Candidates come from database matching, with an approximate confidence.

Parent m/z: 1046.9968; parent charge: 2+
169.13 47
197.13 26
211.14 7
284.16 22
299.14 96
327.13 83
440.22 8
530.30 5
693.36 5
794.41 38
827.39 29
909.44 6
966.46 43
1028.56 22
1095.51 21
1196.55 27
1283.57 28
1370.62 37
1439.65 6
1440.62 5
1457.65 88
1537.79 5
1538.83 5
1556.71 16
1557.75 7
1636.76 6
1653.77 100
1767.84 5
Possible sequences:
1. YYLPVSSSTEGDTYQNLR 99%
Modified residues: none
Formula: C92H137N23O33
Precursor mass error: +2.0 ppm
Matched intensity: 95%
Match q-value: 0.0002
Order not fixed by the main ion series: Q15-R18
Fragment annotation:
169.13 → internal PV-CO
197.13 → internal PV
211.14 → internal LP
284.16 → internal PVS
299.14 → a2
327.13 → b2
440.22 → b3
530.30 → y4
693.36 → y5
794.41 → y6
827.39 → y15++
909.44 → y7
966.46 → y8
1095.51 → y9
1196.55 → y10
1283.57 → y11
1370.62 → y12
1439.65 → y13-H2O
1440.62 → y13-NH3
1457.65 → y13
1556.71 → y14
1636.76 → y15-NH3
1653.77 → y15

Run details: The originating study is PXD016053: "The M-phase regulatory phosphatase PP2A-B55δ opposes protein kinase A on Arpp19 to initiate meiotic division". The material is from Xenopus laevis. Digest: trypsin. The instrument was Q Exactive Plus.